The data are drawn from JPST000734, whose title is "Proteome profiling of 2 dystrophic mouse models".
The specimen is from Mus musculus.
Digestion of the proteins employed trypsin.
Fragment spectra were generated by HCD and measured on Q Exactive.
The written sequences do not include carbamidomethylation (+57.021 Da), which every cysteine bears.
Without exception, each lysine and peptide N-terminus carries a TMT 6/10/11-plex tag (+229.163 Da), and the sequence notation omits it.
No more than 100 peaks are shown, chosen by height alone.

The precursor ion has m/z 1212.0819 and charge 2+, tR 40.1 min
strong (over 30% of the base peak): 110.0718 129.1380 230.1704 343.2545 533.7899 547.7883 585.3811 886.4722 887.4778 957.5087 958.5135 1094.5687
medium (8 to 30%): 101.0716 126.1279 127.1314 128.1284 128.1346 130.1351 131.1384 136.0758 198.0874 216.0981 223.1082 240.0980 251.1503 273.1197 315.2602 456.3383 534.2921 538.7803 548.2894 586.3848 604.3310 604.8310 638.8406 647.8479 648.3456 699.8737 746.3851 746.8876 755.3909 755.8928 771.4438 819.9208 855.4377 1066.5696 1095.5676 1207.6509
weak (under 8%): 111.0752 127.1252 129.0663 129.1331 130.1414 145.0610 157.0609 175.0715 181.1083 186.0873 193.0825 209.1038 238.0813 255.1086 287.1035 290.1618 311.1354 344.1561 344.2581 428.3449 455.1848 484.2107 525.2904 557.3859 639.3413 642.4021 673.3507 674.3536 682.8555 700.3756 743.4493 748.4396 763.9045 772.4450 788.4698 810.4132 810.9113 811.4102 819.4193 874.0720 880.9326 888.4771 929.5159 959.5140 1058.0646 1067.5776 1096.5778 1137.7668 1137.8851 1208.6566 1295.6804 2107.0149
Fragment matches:
ion	m/z
y2	193.0825
b1	343.2545
b2	456.3383
b3	585.3811
b4	642.4021
b5	771.4438
b6	886.4722
b7	957.5087
b8	1094.5687
b9	1207.6509
b10++	647.8479
b12++	755.3909
b13++	819.4193
y2-H2O	175.0715
b10-H2O++	638.8406
b12-H2O++	746.3851
b13-H2O++	810.4132
a1	315.2602
a2	428.3449
a3	557.3859
a5	743.4493
a7	929.5159
a8	1066.5696
int. SG	145.0610
int. AH-CO	181.1083
int. GQ	186.0873
int. SQ-H2O	198.0874
int. AH	209.1038
int. SQ	216.0981
int. HL	251.1503
int. SGQ-H2O	255.1086
int. SGQ	273.1197
int. SQQ	344.1561
immonium Q	101.0716
immonium H	110.0718
immonium Y	136.0758
intact tag	230.1704
reporter	126.1279
reporter	127.1252
reporter	127.1314
reporter	128.1284
reporter	128.1346
reporter	129.1331
reporter	129.1380
reporter	130.1351
reporter	130.1414
reporter	131.1384
immonium H iso1	111.0752
b1 iso1	344.2581
b3 iso1	586.3848
b10-H2O++ iso1	639.3413
b10++ iso1	648.3456
b12-H2O++ iso1	746.8876
b12++ iso1	755.8928
b5 iso1	772.4450
b13-H2O++ iso1	810.9113
b13-H2O++ iso2	811.4102
b6 iso1	887.4778
b6 iso2	888.4771
b7 iso1	958.5135
b7 iso2	959.5140
a8 iso1	1067.5776
b8 iso1	1095.5676
b8 iso2	1096.5778
b9 iso1	1208.6566
Putative peptide: LLEGEDAHLSSQQASGQSYSS
Assignment confidence: confident, 99%
Elemental formula: C98[13C]4H160N27[15N]O40
Theoretical neutral mass: 2422.1451 Da
Intensity explained: 76%
Source protein: Keratin, type I cytoskeletal 16 (KRT16, P08779)
Taxon: Homo sapiens
Measured neutral mass: 2422.149 Da
Cleavage: one end was not made by the enzyme